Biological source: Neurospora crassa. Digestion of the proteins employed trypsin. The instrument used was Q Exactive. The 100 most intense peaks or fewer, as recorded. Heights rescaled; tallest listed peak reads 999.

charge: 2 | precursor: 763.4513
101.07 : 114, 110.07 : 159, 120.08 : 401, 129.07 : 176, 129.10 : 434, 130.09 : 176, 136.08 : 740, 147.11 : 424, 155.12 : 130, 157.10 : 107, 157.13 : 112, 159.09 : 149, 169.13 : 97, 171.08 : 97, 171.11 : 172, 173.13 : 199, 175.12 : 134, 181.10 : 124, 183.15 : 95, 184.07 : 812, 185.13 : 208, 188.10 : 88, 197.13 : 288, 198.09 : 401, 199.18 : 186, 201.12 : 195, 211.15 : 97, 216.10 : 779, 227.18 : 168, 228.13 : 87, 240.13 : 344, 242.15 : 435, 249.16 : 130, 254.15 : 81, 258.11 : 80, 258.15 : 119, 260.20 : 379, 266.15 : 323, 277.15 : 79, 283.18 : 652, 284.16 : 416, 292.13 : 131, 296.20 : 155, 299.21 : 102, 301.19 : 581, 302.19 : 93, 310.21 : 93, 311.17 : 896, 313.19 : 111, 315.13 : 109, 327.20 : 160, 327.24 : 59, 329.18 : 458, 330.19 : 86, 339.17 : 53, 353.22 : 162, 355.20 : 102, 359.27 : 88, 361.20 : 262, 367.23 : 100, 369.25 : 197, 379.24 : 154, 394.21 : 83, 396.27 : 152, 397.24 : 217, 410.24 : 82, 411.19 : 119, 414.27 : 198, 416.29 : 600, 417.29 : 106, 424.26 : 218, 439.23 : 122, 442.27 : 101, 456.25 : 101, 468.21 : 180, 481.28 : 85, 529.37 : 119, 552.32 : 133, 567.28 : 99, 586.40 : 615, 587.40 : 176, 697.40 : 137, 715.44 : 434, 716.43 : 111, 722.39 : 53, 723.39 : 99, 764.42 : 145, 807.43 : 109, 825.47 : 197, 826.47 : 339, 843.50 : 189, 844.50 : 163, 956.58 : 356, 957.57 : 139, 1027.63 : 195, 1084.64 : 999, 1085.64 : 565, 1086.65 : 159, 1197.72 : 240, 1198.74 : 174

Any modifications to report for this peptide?
No, none.

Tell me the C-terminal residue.
Lysine (K).

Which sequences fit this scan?
AGSLLGALQEGLGVLK
ID confidence: almost certain, 99%
Competing matches: n/a

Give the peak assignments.
a2	101.07
b2	129.07
y1-H2O	129.10
y1-NH3	130.09
y1	147.11
a3	188.10
b3-H2O	198.09
b3	216.10
internal GLG	228.13
internal GSL-H2O	240.13
internal LGA	242.15
internal GSL	258.15
y2	260.20
a4	301.19
a4 iso1	302.19
b4-H2O	311.17
internal ALQ	313.19
internal QEG	315.13
internal GLGV	327.20
b4	329.18
b4 iso1	330.19
y3	359.27
a5	414.27
y4	416.29
y4 iso1	417.29
b5-H2O	424.26
b5	442.27
b6-H2O	481.28
y5	529.37
b7-H2O	552.32
y6	586.40
y6 iso1	587.40
y7	715.44
y7 iso1	716.43
y8-NH3	826.47
y8	843.50
y8 iso1	844.50
y9	956.58
y11	1084.64
y11 iso1	1085.64
y11 iso2	1086.65
y12	1197.72